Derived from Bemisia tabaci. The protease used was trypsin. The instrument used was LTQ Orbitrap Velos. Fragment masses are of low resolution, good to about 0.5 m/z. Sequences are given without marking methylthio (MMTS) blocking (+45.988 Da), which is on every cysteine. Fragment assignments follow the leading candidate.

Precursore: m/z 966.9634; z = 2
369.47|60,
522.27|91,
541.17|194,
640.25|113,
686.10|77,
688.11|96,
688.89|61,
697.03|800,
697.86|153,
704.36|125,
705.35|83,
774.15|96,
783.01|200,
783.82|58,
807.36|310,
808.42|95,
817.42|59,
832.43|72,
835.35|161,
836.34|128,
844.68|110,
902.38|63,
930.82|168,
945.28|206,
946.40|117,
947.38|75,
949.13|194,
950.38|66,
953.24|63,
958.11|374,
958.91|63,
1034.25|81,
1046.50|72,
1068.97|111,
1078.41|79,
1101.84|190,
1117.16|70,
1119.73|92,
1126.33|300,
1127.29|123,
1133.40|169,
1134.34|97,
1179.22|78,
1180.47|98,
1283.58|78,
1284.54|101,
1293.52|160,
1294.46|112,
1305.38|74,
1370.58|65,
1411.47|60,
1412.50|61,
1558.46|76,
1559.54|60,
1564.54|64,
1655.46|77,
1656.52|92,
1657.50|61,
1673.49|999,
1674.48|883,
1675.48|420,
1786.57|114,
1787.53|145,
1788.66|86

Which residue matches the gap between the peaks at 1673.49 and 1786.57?
Here the gap is 113.08, a match for leucine or isoleucine (L/I) with its residue mass of 113.08.

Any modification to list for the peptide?
Affirmative: cyclisation to pyroglutamate on the N-terminus.

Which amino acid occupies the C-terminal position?
Lysine (K).

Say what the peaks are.
1673.49: b16 | 1674.48: b16 M+1 | 697.03: y12^2 | 958.11: parent-H2O^2 | 807.36: y7 | 1126.33: b11 | 945.28: y8-H2O | 783.01: y14^2 | 541.17: b6 | 1293.52: y11 | 1787.53: b17 M+1 | 1127.29: b11 M+1 | 1786.57: b17 | 640.25: b7 | 1294.46: y11 M+1 | 808.42: y7 M+1 | 1656.52: b16-NH3 | 522.27: y4 | 1078.41: y9 | 1655.46: b16-H2O | 1558.46: b15 | 832.43: y15^2 | 1564.54: y14 | 953.24: b10-NH3 | 902.38: y17-H2O^2 | 1412.50: b14 M+1 | 1657.50: b16-NH3 M+1 | 1559.54: b15 M+1 | 1411.47: b14

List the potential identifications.
[Gln->pyro-Glu]-QGTVGDVNTDRPGMFDLK
Match confidence: 99%

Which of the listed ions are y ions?
y4, y7, y9, y11, y12, y14 and y15.